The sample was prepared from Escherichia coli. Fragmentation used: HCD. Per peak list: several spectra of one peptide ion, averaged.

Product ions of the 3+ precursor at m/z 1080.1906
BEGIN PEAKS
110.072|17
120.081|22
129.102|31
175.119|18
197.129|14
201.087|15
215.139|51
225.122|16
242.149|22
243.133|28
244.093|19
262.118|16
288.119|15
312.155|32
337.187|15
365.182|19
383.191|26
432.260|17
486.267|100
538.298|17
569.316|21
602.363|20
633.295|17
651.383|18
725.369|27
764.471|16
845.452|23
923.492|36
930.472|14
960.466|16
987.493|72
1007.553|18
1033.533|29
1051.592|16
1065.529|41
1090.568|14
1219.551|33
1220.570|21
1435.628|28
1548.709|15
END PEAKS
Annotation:
ion	m/z
y5	486.267
y9	930.472
y10 +G	987.493
y23^2+	1065.529
b2 +EL	243.133
y1-18	129.102
y7-17^2+	365.182
y10-64	923.492
y11-64	1051.592
y23-64^2+	1033.533
b2-18	225.122
b3-18	312.155
b4-18	383.191
a2	215.139
AE internal	201.087
GAL internal	242.149
GGE internal	244.093
SAE internal	288.119
imm F	120.081
Hits:
1. ELSAEGFN(+0.98)FIGTGVSGGEEGALKGPSIM(+15.99)PGGQK (60%)